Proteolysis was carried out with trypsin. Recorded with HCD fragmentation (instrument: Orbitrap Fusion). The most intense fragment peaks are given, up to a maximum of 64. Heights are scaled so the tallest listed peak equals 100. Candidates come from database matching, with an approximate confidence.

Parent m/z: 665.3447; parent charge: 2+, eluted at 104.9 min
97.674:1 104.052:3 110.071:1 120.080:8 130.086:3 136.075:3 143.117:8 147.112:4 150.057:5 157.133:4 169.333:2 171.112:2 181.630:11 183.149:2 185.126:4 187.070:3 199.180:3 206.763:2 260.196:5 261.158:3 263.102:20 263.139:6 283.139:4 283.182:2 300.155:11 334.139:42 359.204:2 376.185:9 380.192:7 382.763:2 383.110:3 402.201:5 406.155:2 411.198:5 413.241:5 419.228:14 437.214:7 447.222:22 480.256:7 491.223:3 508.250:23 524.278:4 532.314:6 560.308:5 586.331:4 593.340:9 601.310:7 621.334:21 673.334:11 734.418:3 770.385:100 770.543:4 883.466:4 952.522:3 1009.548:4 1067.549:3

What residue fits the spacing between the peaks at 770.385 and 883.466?
Gap 113.081: leucine or isoleucine (L/I), residue mass 113.084.

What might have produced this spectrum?
FDAILPPGQGAIM
Conf.: high

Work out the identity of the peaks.
150.057,y1
263.139,y2
673.334,y7
770.385,y8
883.466,y9
263.102,b2
334.139,b3
447.222,b4
560.308,b5
1067.549,b11
419.228,a4
532.314,a5
157.133,internal AI-CO
185.126,internal AI
187.070,internal DA
283.139,internal PGQ
300.155,internal DAI
380.192,internal PPGQ
411.198,internal PGQGA
413.241,internal DAIL
437.214,internal PPGQG
508.250,internal PPGQGA
524.278,internal PGQGAI
104.052,Imm-M
120.080,Imm-F

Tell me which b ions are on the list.
b2, b3, b4, b5 and b11.